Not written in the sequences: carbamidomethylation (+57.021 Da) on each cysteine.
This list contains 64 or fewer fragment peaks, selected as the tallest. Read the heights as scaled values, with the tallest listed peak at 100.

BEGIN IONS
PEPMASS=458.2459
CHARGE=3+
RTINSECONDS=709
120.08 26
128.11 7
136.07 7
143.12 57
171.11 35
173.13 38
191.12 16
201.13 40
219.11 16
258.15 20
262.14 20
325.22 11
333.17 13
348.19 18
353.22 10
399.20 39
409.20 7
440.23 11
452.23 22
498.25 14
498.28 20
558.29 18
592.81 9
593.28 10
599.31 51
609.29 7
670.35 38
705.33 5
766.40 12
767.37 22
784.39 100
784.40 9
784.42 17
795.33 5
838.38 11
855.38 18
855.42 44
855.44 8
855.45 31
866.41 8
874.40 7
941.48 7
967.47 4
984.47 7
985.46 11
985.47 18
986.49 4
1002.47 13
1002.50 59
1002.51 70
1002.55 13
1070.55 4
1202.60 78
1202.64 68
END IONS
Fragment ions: 120.08 [imm F], 143.12 [a2], 171.11 [b2], 219.11 [int(FA)], 258.15 [b3], 262.14 [y2], 348.19 [int(SIF)], 353.22 [b4-H2O], 399.20 [y3], 452.23 [precursor-H2O^3+], 558.29 [y10^2+], 592.81 [y11-H2O^2+], 599.31 [y5], 670.35 [y6], 767.37 [y7-NH3], 784.40 [y7], 855.44 [y8], 984.47 [y9-H2O], 985.47 [y9-NH3], 1002.50 [y9], 1202.60 [y11]
Potential peptides:
* GLSIFANATVHDK | good, 95%
PTMs: none | Chemical formula: C61H97N17O19 | Calculated mass: 1371.7147 Da | Precursor error: +0.9 ppm | Share of listed intensity explained: 47% | Bond coverage: 9 of 12 | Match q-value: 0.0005 | Order not shown by the fragments: G1-L2, T9-V10, D12-K13

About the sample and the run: The sample material stems from Pseudomonas syringae. Sample details: material: culture supernatant (secretome); medium: hrp-inducing minimal medium (HIM). The digesting enzyme was trypsin. Mass spectrometer: TripleTOF 5600.